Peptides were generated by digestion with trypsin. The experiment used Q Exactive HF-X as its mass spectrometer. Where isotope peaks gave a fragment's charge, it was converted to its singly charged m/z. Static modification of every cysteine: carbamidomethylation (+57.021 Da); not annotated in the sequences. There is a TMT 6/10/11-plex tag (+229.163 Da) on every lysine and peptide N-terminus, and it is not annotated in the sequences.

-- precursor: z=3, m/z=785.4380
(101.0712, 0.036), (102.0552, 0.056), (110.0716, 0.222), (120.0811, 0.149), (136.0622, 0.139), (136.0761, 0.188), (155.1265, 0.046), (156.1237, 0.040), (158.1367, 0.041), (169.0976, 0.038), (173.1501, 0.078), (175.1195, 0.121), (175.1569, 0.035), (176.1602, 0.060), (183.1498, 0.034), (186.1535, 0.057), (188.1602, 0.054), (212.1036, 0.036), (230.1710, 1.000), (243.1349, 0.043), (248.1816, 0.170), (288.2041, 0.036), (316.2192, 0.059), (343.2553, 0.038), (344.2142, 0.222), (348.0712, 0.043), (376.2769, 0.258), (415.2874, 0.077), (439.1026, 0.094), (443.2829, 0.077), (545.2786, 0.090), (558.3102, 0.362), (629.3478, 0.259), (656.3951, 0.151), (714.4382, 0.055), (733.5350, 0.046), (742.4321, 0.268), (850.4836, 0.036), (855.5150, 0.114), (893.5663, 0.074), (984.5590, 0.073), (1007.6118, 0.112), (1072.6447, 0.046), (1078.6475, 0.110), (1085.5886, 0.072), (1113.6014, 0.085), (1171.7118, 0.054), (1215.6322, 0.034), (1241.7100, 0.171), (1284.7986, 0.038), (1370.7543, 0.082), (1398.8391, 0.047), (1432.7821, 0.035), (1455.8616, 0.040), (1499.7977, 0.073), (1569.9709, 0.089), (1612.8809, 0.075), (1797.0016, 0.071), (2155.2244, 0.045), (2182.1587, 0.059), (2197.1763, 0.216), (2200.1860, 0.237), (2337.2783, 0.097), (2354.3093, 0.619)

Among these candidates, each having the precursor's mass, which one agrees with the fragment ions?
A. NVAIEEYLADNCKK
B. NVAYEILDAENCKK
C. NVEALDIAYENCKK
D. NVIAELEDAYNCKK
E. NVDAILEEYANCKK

The peptide is NVDAILEEYANCKK (E). b and y ions matched: 6 for A, 6 for B, 9 for C, 8 for D and 18 for E.

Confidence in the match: confident
Peak assignments: y1 (376.2769); y2 (733.5350); y3 (893.5663); y4 (1007.6118); y5 (1078.6475); y6 (1241.7100); y7 (1370.7543); y8 (1499.7977); y9 (1612.8809); y11 (1797.0016); b1 (344.2142); b2 (443.2829); b3 (558.3102); b4 (629.3478); b5 (742.4321); b6 (855.5150); b7 (984.5590); b8 (1113.6014); a1 (316.2192); a2 (415.2874); a5 (714.4382); precursor (2354.3093); immonium E (102.0552); immonium Y (136.0761); cleaved tag (230.1710)